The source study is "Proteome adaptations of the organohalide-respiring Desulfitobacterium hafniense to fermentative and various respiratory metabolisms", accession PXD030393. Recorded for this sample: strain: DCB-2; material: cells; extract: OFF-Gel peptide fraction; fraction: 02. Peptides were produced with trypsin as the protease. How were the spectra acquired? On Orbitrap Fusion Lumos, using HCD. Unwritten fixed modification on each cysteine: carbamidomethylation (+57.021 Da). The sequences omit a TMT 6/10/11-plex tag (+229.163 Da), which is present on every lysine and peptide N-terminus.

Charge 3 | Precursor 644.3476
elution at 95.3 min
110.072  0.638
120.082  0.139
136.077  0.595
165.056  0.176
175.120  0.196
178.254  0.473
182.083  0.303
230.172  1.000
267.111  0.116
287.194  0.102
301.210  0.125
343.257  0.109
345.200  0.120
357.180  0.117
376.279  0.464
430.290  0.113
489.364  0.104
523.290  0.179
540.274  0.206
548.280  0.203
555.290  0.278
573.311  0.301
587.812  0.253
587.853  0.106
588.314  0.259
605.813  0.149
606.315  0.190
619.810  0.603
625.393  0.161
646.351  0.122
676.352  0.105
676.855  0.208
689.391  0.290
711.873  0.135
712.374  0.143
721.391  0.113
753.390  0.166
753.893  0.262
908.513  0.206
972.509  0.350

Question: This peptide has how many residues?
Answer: Residue count: 15.

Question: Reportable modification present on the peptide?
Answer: Yes. Modification list: oxidation on M2.

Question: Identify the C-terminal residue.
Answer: Tyrosine, symbol Y.

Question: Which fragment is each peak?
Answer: y1 (182.083), b1 (301.210), b4 (689.391), b7 (972.509), b8^2+ (555.290), b9^2+ (619.810), b10^2+ (676.352), b11^2+ (711.873), y12-H2O^2+ (676.855), b4-CH4SO (625.393), b7-CH4SO (908.513), b12-H2O^2+ (753.390), imm(H) (110.072), imm(Y) (136.077), tag ion (230.172), b11^2+ M+1 (712.374), b12-H2O^2+ M+1 (753.893)

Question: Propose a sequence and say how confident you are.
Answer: AM[Oxidation]IQPGEHEIATIIY
How sure: 99%

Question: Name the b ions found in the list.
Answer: b1, b4, b7, b8, b9, b10 and b11.

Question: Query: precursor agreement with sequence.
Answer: m/z (calc) = 644.3430; error = +7.1 ppm.